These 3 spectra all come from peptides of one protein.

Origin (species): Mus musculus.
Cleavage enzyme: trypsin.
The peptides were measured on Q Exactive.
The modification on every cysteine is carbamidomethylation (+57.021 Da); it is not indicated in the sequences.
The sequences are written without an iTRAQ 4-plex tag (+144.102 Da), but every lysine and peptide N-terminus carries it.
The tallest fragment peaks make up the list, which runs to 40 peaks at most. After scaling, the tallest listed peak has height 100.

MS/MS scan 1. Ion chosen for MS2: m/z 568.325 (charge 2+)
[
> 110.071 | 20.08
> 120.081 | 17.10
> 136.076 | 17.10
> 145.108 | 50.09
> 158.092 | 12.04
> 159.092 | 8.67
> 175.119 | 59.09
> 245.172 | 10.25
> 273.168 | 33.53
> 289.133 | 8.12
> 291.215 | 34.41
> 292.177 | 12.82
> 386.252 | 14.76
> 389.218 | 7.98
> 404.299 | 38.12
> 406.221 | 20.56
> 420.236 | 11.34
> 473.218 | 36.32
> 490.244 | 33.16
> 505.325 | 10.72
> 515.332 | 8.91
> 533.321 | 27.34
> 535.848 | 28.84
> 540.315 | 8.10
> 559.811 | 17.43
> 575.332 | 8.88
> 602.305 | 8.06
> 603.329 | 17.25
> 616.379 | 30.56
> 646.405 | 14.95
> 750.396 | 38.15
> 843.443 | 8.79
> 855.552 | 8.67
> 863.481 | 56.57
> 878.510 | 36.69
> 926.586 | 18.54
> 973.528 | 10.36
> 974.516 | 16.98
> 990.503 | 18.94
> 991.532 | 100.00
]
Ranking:
1. QLFLPSMR (99%)
Fragment ions: 120.081 -> imm. F, 145.108 -> cleaved tag, 158.092 -> y1-NH3, 175.119 -> y1, 245.172 -> a1, 273.168 -> b1, 289.133 -> y2-NH3, 386.252 -> b2, 473.218 -> y4-NH3, 490.244 -> y4, 505.325 -> a3, 533.321 -> b3, 559.811 -> parent-NH3 2+, 603.329 -> y5, 646.405 -> b4, 750.396 -> y6, 863.481 -> y7

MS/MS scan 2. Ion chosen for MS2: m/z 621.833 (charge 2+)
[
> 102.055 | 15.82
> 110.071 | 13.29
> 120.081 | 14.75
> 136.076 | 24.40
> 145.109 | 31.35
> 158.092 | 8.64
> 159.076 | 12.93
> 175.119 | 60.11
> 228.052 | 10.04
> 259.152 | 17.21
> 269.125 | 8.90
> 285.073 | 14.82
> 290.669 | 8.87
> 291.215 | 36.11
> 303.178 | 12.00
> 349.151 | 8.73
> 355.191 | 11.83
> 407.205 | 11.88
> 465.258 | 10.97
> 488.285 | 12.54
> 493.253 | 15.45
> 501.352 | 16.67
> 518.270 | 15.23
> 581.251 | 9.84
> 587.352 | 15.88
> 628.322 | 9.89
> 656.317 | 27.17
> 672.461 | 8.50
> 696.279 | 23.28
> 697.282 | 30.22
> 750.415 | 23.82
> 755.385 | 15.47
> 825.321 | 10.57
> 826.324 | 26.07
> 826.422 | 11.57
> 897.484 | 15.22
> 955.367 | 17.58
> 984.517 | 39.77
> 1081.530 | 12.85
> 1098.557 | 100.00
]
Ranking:
1. NSFYVALER (99%)
Fragment ions: 102.055 -> imm. E, 120.081 -> imm. F, 136.076 -> imm. Y, 145.109 -> cleaved tag, 158.092 -> y1-NH3, 175.119 -> y1, 259.152 -> b1, 465.258 -> a3, 488.285 -> y4, 493.253 -> b3, 587.352 -> y5, 628.322 -> a4, 656.317 -> b4, 750.415 -> y6, 755.385 -> b5, 826.422 -> b6, 897.484 -> y7, 984.517 -> y8

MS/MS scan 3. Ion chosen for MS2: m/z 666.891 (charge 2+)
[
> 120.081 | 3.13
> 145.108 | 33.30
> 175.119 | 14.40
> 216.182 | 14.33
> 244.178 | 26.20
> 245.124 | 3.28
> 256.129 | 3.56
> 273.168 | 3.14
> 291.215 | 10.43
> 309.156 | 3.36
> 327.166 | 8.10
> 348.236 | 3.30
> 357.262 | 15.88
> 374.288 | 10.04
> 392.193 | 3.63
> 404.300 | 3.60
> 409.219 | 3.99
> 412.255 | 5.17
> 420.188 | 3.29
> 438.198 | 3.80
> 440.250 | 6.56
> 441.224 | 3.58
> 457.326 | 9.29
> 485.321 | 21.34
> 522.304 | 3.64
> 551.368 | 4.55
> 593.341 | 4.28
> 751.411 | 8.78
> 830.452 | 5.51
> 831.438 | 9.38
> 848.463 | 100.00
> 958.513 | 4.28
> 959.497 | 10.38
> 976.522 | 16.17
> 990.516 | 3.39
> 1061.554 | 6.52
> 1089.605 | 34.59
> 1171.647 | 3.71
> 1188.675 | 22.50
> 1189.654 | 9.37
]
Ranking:
1. VLQPGTALFSR (99%)
Fragment ions: 120.081 -> imm. F, 145.108 -> cleaved tag, 175.119 -> y1, 216.182 -> a1, 244.178 -> b1, 245.124 -> y2-NH3, 256.129 -> PGT internal, 327.166 -> PGTA internal, 357.262 -> b2, 392.193 -> y3-NH3, 409.219 -> y3, 440.250 -> PGTAL internal, 457.326 -> a3, 485.321 -> b3, 522.304 -> y4, 593.341 -> y5, 751.411 -> y7, 830.452 -> y8-H2O, 831.438 -> y8-NH3, 848.463 -> y8, 958.513 -> y9-H2O, 959.497 -> y9-NH3, 976.522 -> y9, 1089.605 -> y10

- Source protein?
  Guanine nucleotide exchange factor MSS4 (Rabif, Q91X96).

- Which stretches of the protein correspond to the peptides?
  VLQPGTALFSR (30-40), QLFLPSMR (42-49), NSFYVALER (111-119).

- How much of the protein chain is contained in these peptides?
  The coverage comes to 28 of 123 residues, or 23%.